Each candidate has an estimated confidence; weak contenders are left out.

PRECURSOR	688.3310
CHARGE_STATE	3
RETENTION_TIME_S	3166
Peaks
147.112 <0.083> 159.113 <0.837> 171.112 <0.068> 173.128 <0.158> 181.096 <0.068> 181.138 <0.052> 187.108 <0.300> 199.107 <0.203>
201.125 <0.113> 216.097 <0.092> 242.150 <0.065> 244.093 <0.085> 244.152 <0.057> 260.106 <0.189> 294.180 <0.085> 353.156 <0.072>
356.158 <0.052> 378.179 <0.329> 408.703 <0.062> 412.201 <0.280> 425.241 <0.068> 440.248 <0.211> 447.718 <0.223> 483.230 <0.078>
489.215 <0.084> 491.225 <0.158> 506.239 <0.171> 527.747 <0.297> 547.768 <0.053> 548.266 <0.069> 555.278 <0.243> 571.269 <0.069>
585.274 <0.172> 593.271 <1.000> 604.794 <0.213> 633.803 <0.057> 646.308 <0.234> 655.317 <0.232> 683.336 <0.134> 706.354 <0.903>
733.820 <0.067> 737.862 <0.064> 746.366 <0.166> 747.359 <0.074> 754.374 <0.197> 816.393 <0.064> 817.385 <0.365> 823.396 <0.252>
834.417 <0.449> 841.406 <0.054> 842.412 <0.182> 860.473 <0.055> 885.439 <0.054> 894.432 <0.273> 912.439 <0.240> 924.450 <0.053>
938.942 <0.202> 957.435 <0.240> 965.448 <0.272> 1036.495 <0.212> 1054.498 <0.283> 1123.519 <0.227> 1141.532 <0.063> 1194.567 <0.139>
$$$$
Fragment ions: 147.112 y1, 159.113 a2, 171.112 internal PT-CO, 181.096 internal PT-H2O, 187.108 b2, 199.107 internal PT, 201.125 y2-NH3, 216.097 internal SQ, 242.150 internal IQ, 244.093 internal QD, 260.106 internal MQ, 378.179 y3, 408.703 y7-H2O(2+), 440.248 internal PTIQ, 483.230 y8(2+), 489.215 y4-NH3, 506.239 y4, 555.278 internal PTIQD, 593.271 y5, 683.336 internal PTIQDQ, 706.354 y6, 816.393 y7-H2O, 817.385 y7-NH3, 834.417 y7, 938.942 y17(2+), 965.448 y8, 1036.495 y9, 1123.519 y10, 1194.567 y11
First choice: SVPTIQDQASAMQLSQC[+57.0215]AK (high, 99%)
PTMs: carbamidomethylation on C17; Theoretical neutral mass: 2061.9823 Da; Precursor error: -5.4 ppm; Matched intensity: 60%; Bonds covered: 11 of 18; Protein: Talin-1 (TLN1, Q9Y490); Location: 1007-1025; Taxon: Homo sapiens

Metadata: The sample was sourced from Homo sapiens. Recorded for this sample: strain: HCA2-hTert; material: primary fibroblasts; genotype: ATG7 knockout; treatment: heavy SILAC labeling (13C6 Arg, 13C6 Lys); time: 6 days of labeling; medium: SILAC MEM with 15% dialyzed FBS; setting: confluent quiescent culture. Peptide fragmentation: HCD.